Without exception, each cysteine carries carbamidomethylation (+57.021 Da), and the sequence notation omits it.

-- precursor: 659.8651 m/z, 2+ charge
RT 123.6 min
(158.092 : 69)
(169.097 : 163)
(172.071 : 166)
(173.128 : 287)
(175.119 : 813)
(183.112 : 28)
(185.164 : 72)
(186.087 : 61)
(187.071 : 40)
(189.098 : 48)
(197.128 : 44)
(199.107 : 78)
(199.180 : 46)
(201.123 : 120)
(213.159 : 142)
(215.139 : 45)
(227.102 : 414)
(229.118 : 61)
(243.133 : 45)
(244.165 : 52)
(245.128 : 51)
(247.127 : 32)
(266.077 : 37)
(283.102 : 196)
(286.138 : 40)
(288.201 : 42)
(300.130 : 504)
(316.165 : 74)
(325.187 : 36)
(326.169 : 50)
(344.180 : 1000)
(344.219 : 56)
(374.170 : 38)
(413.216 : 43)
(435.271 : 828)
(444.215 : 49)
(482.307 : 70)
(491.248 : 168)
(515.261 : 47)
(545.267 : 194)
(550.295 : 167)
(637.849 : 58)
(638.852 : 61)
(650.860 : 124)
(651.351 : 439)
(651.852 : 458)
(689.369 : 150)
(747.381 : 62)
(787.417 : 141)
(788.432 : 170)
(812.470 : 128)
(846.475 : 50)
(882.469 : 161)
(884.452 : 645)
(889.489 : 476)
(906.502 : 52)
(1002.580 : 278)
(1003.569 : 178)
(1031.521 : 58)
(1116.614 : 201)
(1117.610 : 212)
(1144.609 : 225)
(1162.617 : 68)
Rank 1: NGQITVRDFIR (confidence 85%) / NGQLTVRDFIR (confidence 15%)
These differ only by I and L, which have the same mass.
Mods: none
Elemental formula: C57H95N19O17
Monoisotopic mass: 1317.7153 Da
Error: +0.2 ppm
Bonds covered: 7 of 10
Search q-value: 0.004
Annotated peaks under the best match: 175.119 (y1), 288.201 (y2), 435.271 (y3), 550.295 (y4), 906.502 (y7), 172.071 (b2), 300.130 (b3), 413.216 (b4), 884.452 (b8), 1031.521 (b9), 1144.609 (b10), 158.092 (y1-NH3), 689.369 (y5-NH3), 788.432 (y6-NH3), 889.489 (y7-NH3), 1002.580 (y8-NH3), 283.102 (b3-NH3), 1116.614 (a10), 650.860 (p-H2O^2), 651.351 (p-NH3^2), 173.128 (internal TV-CO), 183.112 (internal TV-H2O), 186.087 (internal GQ), 197.128 (internal IT-H2O), 201.123 (internal TV), 215.139 (internal IT), 651.852 (p-NH3^2 M+1), 1117.610 (a10 M+1)

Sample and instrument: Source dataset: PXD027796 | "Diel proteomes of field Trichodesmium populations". The protease used was trypsin. Tandem mass spectra were obtained on Q Exactive HF.